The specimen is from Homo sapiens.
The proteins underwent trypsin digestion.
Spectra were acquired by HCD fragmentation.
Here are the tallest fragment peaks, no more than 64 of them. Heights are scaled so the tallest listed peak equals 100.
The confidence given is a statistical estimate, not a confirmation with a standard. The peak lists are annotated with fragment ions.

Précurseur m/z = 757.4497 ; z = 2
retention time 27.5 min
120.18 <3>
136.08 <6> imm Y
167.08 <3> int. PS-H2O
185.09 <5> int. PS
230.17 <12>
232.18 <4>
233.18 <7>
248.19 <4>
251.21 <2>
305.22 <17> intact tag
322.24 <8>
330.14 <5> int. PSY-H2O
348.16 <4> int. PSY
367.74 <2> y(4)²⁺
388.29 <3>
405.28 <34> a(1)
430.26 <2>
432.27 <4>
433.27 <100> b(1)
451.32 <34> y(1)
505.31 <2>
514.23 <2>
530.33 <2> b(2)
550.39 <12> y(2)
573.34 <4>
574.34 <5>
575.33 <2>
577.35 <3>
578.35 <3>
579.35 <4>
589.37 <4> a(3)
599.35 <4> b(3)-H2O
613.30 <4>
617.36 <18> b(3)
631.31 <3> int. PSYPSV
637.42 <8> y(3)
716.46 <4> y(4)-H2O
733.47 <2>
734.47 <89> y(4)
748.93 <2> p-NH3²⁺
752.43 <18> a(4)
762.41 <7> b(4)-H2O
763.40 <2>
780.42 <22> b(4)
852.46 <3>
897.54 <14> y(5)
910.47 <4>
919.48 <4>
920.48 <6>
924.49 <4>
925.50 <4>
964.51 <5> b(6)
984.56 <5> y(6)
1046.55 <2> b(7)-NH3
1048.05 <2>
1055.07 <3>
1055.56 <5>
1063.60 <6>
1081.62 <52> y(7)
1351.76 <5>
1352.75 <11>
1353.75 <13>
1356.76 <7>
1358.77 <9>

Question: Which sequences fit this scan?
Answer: [TMTpro]-QPSYPSVK[TMTpro]
Probability correct: 0.99

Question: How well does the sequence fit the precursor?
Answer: By calculation the m/z is 757.4471, which means an error of +3.4 ppm.